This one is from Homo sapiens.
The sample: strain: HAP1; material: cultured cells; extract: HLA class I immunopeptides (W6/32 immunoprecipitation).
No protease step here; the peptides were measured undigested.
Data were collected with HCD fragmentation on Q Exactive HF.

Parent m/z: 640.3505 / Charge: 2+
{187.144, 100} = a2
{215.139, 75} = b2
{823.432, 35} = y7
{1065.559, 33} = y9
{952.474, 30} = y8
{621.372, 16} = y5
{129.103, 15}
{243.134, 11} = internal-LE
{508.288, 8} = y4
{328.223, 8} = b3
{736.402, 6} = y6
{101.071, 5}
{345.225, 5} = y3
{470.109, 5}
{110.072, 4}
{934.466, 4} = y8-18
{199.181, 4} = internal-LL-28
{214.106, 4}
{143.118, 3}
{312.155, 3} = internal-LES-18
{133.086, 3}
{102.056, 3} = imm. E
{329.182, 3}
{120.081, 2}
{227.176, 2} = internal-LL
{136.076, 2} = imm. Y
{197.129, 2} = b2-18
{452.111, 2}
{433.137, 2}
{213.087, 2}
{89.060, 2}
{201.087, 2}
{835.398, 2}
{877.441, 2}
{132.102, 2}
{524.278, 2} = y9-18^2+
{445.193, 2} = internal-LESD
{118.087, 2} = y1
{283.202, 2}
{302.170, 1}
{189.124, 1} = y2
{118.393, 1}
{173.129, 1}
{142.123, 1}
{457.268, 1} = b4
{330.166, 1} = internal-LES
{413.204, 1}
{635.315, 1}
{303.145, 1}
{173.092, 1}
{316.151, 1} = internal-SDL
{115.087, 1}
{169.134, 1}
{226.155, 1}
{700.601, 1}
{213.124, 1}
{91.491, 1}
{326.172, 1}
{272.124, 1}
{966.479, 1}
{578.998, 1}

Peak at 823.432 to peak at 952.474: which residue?
The separation is 129.042, consistent with glutamate (E) at residue mass 129.043.

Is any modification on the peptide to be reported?
None to report.

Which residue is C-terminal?
Valine, symbol V.

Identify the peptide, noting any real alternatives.
1. TLLESDLYRAV | 99%

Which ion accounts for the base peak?
The ion a2 accounts for m/z 187.144: the first 2 residues (TL), charge 1+, minus CO.

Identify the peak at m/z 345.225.
Ion y3 is the peak at m/z 345.225: the last 3 residues (RAV), charge 1+.

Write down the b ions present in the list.
b2, b3 and b4.